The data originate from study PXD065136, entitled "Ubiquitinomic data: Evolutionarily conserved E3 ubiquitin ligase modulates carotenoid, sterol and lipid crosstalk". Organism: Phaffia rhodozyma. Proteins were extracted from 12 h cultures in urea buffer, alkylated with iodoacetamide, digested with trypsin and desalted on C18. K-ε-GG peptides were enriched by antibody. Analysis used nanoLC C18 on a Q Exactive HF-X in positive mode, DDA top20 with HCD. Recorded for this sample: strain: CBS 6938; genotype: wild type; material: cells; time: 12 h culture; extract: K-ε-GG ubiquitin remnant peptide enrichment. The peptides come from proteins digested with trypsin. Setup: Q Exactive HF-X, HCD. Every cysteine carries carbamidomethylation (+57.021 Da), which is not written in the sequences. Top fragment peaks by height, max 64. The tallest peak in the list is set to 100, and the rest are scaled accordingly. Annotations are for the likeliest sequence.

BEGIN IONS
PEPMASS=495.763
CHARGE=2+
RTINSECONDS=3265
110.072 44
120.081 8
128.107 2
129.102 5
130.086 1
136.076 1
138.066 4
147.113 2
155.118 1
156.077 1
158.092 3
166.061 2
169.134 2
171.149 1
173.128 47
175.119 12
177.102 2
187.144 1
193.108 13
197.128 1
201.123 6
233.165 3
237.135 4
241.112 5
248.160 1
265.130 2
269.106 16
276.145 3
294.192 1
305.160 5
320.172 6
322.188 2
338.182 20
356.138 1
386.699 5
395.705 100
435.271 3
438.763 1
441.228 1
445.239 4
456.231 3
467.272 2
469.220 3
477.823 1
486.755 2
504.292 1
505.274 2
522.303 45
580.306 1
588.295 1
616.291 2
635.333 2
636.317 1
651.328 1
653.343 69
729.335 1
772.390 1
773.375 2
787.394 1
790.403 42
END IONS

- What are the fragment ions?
  H immonium = 110.072, F immonium = 120.081, y1-NH3 = 158.092, a2 = 173.128, y1 = 175.119, b2 = 201.123, VH internal = 237.135, HM-CO internal = 241.112, HM internal = 269.106, y2-NH3 = 305.160, b3-H2O = 320.172, y2 = 322.188, b3 = 338.182, HMS internal = 356.138, y6-H2O 2+ = 386.699, y6 2+ = 395.705, y3 = 435.271, a4 = 441.228, y7 2+ = 445.239, b4 = 469.220, prec-H2O 2+ = 486.755, y4-H2O = 504.292, y4-NH3 = 505.274, y4 = 522.303, y5-H2O = 635.333, y5-NH3 = 636.317, b6-H2O = 651.328, y5 = 653.343, y6-H2O = 772.390, y6-NH3 = 773.375, y6 = 790.403

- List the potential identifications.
  TVHMSLFR (99%)

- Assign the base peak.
  The signal at m/z 395.705 corresponds to y6 2+, namely the last 6 residues (HMSLFR), charge 2+.

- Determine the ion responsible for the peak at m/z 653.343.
  The annotation at m/z 653.343 is y5, which stands for the last 5 residues (MSLFR), charge 1+.